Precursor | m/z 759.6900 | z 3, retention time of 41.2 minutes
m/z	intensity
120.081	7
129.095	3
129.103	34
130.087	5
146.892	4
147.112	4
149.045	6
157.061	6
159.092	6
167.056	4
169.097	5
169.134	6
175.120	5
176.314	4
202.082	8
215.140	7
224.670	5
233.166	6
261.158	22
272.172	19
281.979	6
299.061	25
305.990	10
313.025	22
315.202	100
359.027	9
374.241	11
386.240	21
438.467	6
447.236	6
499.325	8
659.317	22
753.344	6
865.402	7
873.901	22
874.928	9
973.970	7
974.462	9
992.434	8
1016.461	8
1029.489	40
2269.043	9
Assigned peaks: 147.112 y1 +K, 261.158 y2 +N, 447.236 y3 +W, 659.317 y5 +PD, 1029.489 y9, 873.901 y16++, 973.970 y18++ +SL, 202.082 b2 +SN, 129.103 y1-H2O, 130.087 y1-NH3, 865.402 y16-NH3++, 753.344 prec-H2O+++, 159.092 imm W
What it could be:
1. SNQSLGWGDSSKPVSSPDWNK isolated at M+1: 85%
2. anything else: 15%
Modifications: none
Share of listed intensity explained: 36%
Species: Homo sapiens
Order taken from the database: S1-N2, S4-L5, G6-K12, P13-S16, P17-D18

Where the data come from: The sample material stems from Homo sapiens. Digestion was done with trypsin. Note that fragmentation was by HCD.